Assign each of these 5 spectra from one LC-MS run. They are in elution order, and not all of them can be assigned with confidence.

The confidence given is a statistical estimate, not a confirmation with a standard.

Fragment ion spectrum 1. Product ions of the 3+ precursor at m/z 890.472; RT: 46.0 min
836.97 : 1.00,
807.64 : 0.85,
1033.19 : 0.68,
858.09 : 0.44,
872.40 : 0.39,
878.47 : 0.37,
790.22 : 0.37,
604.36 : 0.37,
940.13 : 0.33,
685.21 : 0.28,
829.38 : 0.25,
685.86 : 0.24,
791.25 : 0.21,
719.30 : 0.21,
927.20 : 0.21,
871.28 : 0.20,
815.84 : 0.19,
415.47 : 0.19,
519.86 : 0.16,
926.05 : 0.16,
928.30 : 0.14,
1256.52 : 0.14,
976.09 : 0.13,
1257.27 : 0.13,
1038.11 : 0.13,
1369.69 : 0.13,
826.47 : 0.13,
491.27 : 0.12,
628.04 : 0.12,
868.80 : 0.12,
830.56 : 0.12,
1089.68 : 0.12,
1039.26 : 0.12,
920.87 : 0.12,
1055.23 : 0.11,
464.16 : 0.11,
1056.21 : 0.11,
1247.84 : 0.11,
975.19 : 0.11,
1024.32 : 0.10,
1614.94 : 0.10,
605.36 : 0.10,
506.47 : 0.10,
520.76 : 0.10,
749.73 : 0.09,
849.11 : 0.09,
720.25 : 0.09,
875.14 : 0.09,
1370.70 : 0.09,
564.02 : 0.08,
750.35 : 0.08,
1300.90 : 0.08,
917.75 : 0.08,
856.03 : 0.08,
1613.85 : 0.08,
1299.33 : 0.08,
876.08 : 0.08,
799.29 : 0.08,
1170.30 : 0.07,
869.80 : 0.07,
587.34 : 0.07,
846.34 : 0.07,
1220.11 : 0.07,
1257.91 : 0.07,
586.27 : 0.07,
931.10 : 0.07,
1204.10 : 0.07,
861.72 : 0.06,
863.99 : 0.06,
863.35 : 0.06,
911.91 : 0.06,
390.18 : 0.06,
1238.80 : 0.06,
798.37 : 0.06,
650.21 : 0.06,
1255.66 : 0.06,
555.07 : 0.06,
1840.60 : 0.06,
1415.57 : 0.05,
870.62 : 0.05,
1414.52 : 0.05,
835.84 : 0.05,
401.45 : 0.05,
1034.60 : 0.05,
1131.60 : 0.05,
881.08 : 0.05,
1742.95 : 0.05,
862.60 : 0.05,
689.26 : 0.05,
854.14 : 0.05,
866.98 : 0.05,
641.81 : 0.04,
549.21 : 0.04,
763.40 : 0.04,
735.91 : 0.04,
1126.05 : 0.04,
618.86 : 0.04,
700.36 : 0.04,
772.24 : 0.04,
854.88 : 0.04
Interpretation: [TMT6plex]-K[TMT6plex]LEPLSQDEDQHADLTQSR at M+1
Posterior probability: 0.98
Modified residues: a TMT 6/10/11-plex tag on the N-terminus and a TMT 6/10/11-plex tag on K1 | Order not shown by the fragments: none
Annotation: y_3 (390.18) | b_3^2+ (415.47) | y_8^2+ or b_4^2+ (464.16) | y_4 (491.27) | b_6^2+ (564.02) | b_1 (587.34) | y_5 (604.36) | y_5 isotope (605.36) | b_7^2+ (628.04) | y_11^2+ (650.21) | b_8^2+ (685.21) | b_2 (700.36) | y_6 (719.30) | y_6 isotope (720.25) | b_9^2+ (749.73) | y_7 (790.22) | y_7 isotope (791.25) | b_10-18^2+ (798.37) | b_10^2+ (807.64) | y_14^2+ (815.84) | b_3 (829.38) | b_3 isotope (830.56) | b_11^2+ (871.28) | y_15^2+ (872.40) | y_16^2+ (920.87) | y_8 (927.20) | y_8 isotope (928.30) | b_12^2+ (940.13) | b_13^2+ (975.19) | b_14^2+ (1033.19) | y_9 (1055.23) | b_15^2+ (1089.68) | y_10 (1170.30) | b_17^2+ (1204.10) | b_18^2+ (1247.84) | y_11 (1299.33) | b_8 (1369.69) | b_8 isotope (1370.70) | y_12 (1414.52) | y_12 isotope (1415.57) | b_10 (1613.85)

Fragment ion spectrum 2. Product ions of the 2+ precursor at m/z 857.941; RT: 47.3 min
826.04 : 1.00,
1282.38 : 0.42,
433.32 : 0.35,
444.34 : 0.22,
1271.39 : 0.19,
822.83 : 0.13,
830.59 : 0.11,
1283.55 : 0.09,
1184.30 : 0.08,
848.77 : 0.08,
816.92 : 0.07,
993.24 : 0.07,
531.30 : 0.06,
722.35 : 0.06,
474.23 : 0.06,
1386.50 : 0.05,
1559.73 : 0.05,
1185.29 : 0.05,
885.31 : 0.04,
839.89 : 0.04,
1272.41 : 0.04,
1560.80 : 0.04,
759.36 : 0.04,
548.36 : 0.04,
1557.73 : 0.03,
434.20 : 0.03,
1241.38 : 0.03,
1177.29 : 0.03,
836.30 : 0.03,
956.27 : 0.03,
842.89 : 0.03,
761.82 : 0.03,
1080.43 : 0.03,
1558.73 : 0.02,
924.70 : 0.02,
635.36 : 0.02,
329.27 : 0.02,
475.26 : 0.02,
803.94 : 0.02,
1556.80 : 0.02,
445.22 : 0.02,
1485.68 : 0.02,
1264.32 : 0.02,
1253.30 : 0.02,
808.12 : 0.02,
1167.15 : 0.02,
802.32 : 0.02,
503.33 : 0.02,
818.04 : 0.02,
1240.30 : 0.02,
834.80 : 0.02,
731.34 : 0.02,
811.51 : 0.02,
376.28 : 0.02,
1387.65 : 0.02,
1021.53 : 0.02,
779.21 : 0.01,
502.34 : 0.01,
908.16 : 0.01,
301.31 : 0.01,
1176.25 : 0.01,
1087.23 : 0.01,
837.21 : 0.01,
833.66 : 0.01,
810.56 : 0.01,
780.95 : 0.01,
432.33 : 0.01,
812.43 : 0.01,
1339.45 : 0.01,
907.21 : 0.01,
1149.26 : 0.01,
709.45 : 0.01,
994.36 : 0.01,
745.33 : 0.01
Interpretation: [TMT6plex]-VDSPMAYSSN[Deamidated]GK[TMT6plex]
Posterior probability: 0.99
Modified residues: a TMT 6/10/11-plex tag on the N-terminus, deamidation on N10 and a TMT 6/10/11-plex tag on K12 | Order not shown by the fragments: P4-M5, G11-K12
Annotation: b_1 (329.27) | y_2 (433.32) | y_2 isotope (434.20) | b_2 (444.34) | b_2 isotope (445.22) | y_3 (548.36) | y_4 (635.36) | y_5 (722.35) | b_5 (759.36) | b_6 (830.59) | y_6 (885.31) | y_7 (956.27) | b_8 (1080.43) | y_9 (1184.30) | y_9 isotope (1185.29) | y_10 (1271.39) | y_10 isotope (1272.41) | b_10 (1282.38) | b_10 isotope (1283.55) | y_11 (1386.50) | y_11 isotope (1387.65)

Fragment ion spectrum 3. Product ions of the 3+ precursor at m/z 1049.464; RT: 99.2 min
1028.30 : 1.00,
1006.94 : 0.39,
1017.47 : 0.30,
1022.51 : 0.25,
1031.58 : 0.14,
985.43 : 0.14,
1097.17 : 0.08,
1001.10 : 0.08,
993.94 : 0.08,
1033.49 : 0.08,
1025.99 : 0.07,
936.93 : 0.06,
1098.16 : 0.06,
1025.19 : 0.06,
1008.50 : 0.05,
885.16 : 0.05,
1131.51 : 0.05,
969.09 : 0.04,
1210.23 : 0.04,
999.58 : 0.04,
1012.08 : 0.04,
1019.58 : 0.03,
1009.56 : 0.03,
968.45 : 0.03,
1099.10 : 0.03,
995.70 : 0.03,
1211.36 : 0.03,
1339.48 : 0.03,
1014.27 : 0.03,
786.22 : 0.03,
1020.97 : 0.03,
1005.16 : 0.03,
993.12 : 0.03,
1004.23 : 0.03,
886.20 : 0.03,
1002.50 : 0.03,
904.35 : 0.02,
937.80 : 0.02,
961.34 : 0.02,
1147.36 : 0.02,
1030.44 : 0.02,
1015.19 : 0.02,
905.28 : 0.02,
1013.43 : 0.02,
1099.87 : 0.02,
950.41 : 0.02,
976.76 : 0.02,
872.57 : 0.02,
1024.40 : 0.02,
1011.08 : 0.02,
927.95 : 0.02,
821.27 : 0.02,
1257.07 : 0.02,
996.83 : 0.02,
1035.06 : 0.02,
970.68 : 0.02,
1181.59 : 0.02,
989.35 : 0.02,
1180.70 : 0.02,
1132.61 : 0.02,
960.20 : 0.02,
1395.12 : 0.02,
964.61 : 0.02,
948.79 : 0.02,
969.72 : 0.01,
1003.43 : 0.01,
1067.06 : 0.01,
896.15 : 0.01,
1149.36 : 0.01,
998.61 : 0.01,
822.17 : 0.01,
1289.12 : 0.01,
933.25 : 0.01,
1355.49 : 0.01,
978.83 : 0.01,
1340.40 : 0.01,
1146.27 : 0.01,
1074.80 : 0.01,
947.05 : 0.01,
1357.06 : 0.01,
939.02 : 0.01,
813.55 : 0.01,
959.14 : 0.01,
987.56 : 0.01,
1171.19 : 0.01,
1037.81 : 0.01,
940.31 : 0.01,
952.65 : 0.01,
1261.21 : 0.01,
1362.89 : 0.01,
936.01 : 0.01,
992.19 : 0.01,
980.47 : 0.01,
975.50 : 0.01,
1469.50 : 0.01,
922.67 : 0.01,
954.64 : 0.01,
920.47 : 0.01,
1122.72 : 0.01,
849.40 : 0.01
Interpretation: [TMT6plex]-EM[Dioxidation]EQSMNMLNSNHELPDVSEFM[Oxidation]TR
Posterior probability: 0.15
Other candidates: [TMT6plex]-EMEQSM[Dioxidation]NMLNSNHELPDVSEFM[Oxidation]TR (confidence 0.10); [TMT6plex]-EMEQSMNM[Dioxidation]LNSNHELPDVSEFM[Oxidation]TR (confidence 0.10); another sequence or form (confidence 0.65)
Annotation for the first candidate: y_6 (786.22) | y_7 (885.16) | y_7 isotope (886.20) | b_15^2+ (1025.19) | y_9 (1097.17) | y_9 isotope (1098.16) | y_10 (1210.23) | y_10 isotope (1211.36) | y_11 (1339.48) | y_11 isotope (1340.40)

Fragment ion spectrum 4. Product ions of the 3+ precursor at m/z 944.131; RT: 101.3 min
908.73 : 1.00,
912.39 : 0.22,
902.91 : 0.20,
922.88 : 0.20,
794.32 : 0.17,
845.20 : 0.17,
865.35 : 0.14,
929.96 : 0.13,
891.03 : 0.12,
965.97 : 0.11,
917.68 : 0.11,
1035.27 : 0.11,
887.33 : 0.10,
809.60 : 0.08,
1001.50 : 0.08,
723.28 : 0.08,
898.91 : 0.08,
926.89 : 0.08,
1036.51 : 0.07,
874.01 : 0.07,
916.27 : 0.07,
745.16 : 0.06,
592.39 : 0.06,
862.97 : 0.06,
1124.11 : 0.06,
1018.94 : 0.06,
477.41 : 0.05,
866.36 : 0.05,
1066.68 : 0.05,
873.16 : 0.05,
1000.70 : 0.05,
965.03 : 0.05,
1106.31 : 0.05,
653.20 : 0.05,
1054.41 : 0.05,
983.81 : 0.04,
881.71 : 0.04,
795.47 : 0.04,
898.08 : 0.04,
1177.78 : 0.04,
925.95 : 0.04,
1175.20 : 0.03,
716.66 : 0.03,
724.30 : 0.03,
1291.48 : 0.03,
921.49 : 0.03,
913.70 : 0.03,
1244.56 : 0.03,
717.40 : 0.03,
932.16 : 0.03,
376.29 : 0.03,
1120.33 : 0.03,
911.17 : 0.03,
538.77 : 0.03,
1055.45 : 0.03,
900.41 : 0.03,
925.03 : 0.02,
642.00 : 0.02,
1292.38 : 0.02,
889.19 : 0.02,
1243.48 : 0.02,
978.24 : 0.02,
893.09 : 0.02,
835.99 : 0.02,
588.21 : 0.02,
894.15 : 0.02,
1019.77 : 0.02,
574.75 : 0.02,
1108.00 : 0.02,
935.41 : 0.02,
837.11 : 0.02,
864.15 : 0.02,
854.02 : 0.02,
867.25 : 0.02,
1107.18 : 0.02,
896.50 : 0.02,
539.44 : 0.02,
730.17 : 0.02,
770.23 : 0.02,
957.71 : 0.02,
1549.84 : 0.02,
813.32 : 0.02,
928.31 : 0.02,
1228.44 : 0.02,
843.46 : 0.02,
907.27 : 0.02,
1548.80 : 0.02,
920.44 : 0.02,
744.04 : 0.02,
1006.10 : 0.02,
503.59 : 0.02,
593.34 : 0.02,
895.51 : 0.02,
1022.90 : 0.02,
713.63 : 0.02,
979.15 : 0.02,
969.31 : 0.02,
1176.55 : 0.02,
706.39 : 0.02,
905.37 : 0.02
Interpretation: [TMT6plex]-C[Carbamidomethyl]FFH[Oxidation]QM[Oxidation]AVEQGQAGLAAMDTK[TMT6plex]
Posterior probability: 0.70
Other candidates: another sequence or form (confidence 0.30)
Annotation: y_1 (376.29) | y_4 (723.28) | y_4 isotope (724.30) | y_5 (794.32) | y_5 isotope (795.47) | b_12^2+ (862.97) | y_6 (865.35) | y_6 isotope (866.36) | b_14-18^2+ (917.68) | b_14^2+ (926.89) | b_16^2+ (1018.94) | b_17^2+ (1054.41)

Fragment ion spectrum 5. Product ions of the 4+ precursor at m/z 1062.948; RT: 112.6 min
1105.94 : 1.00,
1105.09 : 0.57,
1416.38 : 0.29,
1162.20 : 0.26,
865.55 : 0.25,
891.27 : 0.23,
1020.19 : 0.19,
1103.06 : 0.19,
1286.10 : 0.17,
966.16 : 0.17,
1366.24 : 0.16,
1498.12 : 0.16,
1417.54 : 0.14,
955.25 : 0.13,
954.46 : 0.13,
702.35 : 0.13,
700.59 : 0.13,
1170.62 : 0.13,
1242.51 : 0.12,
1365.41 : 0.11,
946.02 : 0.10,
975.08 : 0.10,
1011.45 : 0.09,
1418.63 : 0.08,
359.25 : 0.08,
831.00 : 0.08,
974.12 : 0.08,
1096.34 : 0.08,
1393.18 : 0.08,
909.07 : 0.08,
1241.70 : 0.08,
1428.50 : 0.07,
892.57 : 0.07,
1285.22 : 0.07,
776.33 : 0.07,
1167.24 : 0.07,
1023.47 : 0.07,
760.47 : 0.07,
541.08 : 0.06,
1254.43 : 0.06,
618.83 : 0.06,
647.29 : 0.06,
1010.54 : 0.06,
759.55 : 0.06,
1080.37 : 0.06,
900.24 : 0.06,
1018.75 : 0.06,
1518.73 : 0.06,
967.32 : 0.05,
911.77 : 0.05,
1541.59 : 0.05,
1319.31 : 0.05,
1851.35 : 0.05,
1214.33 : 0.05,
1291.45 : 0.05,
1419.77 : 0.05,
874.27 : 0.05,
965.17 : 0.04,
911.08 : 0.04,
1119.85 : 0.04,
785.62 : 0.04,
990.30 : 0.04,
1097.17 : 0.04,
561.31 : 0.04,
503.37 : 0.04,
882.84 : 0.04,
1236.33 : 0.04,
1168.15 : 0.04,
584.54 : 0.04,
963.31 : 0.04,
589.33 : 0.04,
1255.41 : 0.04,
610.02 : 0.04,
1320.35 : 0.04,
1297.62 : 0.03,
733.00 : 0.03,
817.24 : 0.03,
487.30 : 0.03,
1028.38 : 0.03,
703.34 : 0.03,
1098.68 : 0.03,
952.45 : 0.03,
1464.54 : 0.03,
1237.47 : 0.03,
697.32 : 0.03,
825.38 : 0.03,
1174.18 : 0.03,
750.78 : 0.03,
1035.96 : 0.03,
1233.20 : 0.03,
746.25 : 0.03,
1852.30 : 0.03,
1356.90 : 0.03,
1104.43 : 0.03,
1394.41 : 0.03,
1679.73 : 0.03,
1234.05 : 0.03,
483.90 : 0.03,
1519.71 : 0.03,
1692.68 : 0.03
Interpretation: [TMT6plex]-AQC[Carbamidomethyl]IYTGGSSYTC[Carbamidomethyl]SC[Carbamidomethyl]LPGFSGDGQAC[Carbamidomethyl]QDVDEC[Carbamidomethyl]QPSR at M+1
Posterior probability: 0.60
Other candidates: [TMT6plex]-AQC[Carbamidomethyl]IYTGGSSYTC[Carbamidomethyl]SC[Carbamidomethyl]LPGFSGDGQ[Deamidated]AC[Carbamidomethyl]QDVDEC[Carbamidomethyl]QPSR (confidence 0.20); another sequence or form (confidence 0.20)
Annotation for the first candidate: y_3 (359.25) | y_4 (487.30) | a_3 (561.31) | b_3 (589.33) | y_5 (647.29) | b_4 (702.35) | b_4 isotope (703.34) | y_6 (776.33) | b_5 (865.55) | y_7 (891.27) | y_17^2+ (955.25) | y_8 (990.30) | b_16^2+ or y_18-17^2+ (1020.19) | b_7 (1023.47) | y_18^2+ (1028.38) | b_8 (1080.37) | y_20^2+ (1105.94) | y_21^2+ (1162.20) | b_19^2+ (1170.62) | b_10 (1254.43) | b_10 isotope (1255.41) | y_24^2+ (1365.41) | y_25^2+ (1416.38) | y_12 (1464.54) | b_12 (1518.73) | b_12 isotope (1519.71)

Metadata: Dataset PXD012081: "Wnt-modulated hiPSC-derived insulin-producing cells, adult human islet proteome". organism=Homo sapiens. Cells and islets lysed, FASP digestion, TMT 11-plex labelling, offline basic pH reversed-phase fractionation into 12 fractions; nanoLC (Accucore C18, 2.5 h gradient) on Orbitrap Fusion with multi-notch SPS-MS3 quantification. Recorded for this sample: run type: fraction series; material: hiPSC-derived pancreatic endocrine cells and adult pancreatic islets (mixed in TMT pool); extract: basic pH reversed-phase peptide fraction. Proteins were proteolysed with trypsin. Which instrument and fragmentation? Orbitrap Fusion and CID. Fragment tolerance: 0.5 m/z.